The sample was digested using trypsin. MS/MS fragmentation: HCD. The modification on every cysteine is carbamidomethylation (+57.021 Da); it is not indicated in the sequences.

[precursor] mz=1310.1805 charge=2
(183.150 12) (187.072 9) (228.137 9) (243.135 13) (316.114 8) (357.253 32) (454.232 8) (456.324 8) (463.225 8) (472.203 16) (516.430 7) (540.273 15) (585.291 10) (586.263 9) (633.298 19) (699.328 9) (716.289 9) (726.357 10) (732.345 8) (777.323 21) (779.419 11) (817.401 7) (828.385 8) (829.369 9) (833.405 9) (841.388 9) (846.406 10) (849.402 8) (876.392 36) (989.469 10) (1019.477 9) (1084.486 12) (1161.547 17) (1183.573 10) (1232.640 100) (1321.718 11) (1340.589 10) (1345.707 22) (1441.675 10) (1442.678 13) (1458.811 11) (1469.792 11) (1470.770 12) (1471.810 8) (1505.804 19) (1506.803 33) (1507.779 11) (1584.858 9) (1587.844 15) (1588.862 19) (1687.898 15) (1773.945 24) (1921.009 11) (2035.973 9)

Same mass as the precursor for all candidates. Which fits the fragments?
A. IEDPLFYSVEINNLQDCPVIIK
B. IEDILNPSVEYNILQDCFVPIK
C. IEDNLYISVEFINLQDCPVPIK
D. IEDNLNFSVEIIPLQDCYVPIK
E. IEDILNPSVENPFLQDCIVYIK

D

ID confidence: secure, 99%
Fragment annotation: internal NL 228.137 | b2 243.135 | y3 357.253 | internal PLQD 454.232 | y4 456.324 | b4 472.203 | b5 585.291 | b6 699.328 | internal PLQDCY 777.323 | y6 779.419 | b7-18 828.385 | b7-17 829.369 | b7 846.406 | b10 1161.547 | y10 1232.640 | y11 1345.707 | y12 1458.811 | y13 1587.844 | y15 1773.945 | y16 1921.009